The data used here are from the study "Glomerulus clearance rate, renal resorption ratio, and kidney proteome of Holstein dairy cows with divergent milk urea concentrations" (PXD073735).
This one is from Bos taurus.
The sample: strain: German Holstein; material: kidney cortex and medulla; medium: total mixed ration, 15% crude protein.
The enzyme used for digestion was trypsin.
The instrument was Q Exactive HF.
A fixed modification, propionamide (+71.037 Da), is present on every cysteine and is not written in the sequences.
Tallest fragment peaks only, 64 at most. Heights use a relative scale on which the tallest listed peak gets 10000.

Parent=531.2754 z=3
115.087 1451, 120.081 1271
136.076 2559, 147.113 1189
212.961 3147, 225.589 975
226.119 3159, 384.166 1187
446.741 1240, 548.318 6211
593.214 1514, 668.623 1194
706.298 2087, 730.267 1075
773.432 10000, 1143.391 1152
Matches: {"IEGENYLPQPIYR": "fairly high"}
Modifications: none; Chemical formula: C73H110N18O22; Protein: Thioredoxin reductase-like selenoprotein T (SELENOT, A6QP01); Organism: Bos taurus; Order taken from the database: I1-Y6, P8-Q9, P10-R13
Peaks accounted for: 548.32 is y4+; 773.43 is y6+ +PQ; 706.30 is b6+; 226.12 is int. PQ; 136.08 is immonium Y